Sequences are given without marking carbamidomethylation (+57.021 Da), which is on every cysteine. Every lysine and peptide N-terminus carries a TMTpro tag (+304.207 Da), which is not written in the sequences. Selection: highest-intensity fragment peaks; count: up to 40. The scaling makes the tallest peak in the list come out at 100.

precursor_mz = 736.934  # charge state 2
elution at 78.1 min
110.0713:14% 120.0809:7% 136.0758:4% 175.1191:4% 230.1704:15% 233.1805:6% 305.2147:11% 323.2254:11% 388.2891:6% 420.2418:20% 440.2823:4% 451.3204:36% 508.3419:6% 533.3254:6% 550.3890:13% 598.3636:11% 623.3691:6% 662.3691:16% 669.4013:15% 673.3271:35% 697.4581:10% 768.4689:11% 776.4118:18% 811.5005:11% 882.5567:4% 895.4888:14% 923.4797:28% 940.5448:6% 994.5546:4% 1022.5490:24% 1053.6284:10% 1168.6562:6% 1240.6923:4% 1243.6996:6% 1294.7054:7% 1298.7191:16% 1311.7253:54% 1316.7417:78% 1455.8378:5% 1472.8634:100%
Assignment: DLENFVK, very strong
Theoretical neutral mass: 1471.8532 Da
Matched intensity: 51%
From protein: Utrophin (Utrn, G3V7L1)
Organism: Rattus norvegicus
Fragment assignments:
| m/z | ion |
|---|---|
| 451.32 | y1 |
| 550.39 | y2 |
| 697.46 | y3 |
| 811.50 | y4 |
| 940.54 | y5 |
| 1053.63 | y6 |
| 420.24 | b1 |
| 533.33 | b2 |
| 662.37 | b3 |
| 776.41 | b4 |
| 923.48 | b5 |
| 1022.55 | b6 |
| 895.49 | a5 |
| 994.55 | a6 |
| 1472.86 | prec |
| 120.08 | imm F |
| 305.21 | tag ion |

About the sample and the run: Sample species: Rattus norvegicus. Conditions of this sample: material: hippocampus; time: young adult (8 weeks old at start); tmt mix: ethanol gavage and water gavage rats; fraction: 2. The protein sample was treated with trypsin for digestion. Instrument of acquisition: Q Exactive HF.